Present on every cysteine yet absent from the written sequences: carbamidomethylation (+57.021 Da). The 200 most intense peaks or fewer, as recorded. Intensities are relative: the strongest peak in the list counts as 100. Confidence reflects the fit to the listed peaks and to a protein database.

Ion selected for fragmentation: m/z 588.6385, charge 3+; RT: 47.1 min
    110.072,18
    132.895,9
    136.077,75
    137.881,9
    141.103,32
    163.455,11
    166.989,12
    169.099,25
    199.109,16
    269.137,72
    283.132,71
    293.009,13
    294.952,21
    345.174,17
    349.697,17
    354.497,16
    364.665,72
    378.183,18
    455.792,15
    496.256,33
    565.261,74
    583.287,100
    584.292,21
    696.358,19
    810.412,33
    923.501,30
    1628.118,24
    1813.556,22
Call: PAMAGHYLLNISTYGR
Confidence: 0.99
Next best: n/a
PTMs: none
Formula: C79H122N22O22S
Calculated monoisotopic mass: 1762.8825 Da
Bonds covered: 7 of 15
From protein: Putative Polycomb group protein ASXL2 (ASXL2, Q76L83)
Species: Homo sapiens
Stretches of unproven order: P1-A2, M3-H6, N10-I11, T13-R16
Ion assignments: 496.26 [y4], 583.29 [y5], 810.41 [y7], 923.50 [y8], 169.10 [b2], 565.26 [b6], 283.13 [b6 2+], 364.67 [b7 2+], 378.18 [y3-NH3], 141.10 [a2], 110.07 [immonium H], 136.08 [immonium Y], 584.29 [y5 M+1]

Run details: Species of origin: Homo sapiens. Proteins were cut into peptides with trypsin. Fragmentation = HCD.